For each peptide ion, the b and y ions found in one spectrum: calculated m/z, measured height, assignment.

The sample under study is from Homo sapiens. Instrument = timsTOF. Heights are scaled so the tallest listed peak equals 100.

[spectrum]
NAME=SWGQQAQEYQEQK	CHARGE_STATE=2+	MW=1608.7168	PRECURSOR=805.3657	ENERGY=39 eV
# mass/charge	intensity (%)	ion
331.140	66	b3
532.273	78	y4
587.257	67	b5
658.294	100	b6
695.336	34	y5
786.353	72	b7
824.378	65	y6
915.396	47	b8
952.437	27	y7
1023.474	52	y8
1336.613	35	y11

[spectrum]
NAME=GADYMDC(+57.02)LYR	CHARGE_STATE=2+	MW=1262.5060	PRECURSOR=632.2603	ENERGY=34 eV
# mass/charge	intensity (%)	ion
338.182	53	y2
407.156	43	b4
538.197	14	b5
611.297	66	y4
726.324	100	y5
813.254	15	b7
857.364	71	y6
1020.428	29	y7
1089.402	41	b9
1135.455	18	y8

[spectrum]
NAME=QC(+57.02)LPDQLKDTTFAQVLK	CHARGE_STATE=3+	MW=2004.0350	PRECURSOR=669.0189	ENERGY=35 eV
# mass/charge	intensity (%)	ion
260.197	75	y2
359.265	60	y3
487.324	91	y4
558.361	74	y5
575.827	100	y10++
632.369	45	y11++
696.398	87	y12++
705.429	65	y6
724.348	46	b12++
753.912	77	y13++
802.438	70	y14++
806.477	55	y7
855.403	59	b7
858.980	99	y15++
907.525	64	y8
1022.552	26	y9

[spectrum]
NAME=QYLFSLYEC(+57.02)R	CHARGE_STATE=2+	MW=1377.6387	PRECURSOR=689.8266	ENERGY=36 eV
# mass/charge	intensity (%)	ion
292.129	28	b2
335.150	32	y2
405.213	28	b3
464.192	14	y3
552.282	10	b4
627.255	100	y4
740.340	43	y5
752.398	12	b6
827.372	66	y6
974.440	44	y7
1087.524	52	y8
1250.587	10	y9

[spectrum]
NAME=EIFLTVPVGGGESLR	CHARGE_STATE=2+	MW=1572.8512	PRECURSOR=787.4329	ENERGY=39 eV
# mass/charge	intensity (%)	ion
243.134	55	b2
375.235	47	y3
390.202	60	b3
503.286	21	b4
504.278	57	y4
561.299	40	y5
604.334	55	b5
618.321	65	y6
675.342	48	y7
703.403	31	b6
774.410	43	y8
871.463	100	y9
970.532	58	y10
1071.579	34	y11
1184.663	48	y12
1331.732	26	y13